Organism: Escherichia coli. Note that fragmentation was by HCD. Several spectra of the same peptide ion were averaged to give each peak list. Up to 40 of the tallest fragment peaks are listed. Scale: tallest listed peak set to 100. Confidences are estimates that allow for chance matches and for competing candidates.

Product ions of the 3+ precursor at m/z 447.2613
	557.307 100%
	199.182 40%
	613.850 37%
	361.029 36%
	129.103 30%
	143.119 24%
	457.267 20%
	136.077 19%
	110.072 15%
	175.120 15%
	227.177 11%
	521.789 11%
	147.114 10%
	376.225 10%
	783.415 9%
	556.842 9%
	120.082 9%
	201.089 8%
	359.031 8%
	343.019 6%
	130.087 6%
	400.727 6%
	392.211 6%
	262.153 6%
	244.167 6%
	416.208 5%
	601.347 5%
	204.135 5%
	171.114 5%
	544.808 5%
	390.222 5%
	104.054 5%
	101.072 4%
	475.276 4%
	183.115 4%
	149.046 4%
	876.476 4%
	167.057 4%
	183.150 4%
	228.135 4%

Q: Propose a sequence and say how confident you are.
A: LLAELPRAETAR [99%]

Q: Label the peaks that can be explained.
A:
  175.12 y1
  400.73 y7^2
  457.27 y8^2
  521.79 y9^2
  557.31 y10^2
  613.85 y11^2
  227.18 b2
  783.42 y7-NH3
  392.21 y7-NH3^2
  199.18 a2
  201.09 AE internal

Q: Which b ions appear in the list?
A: b2.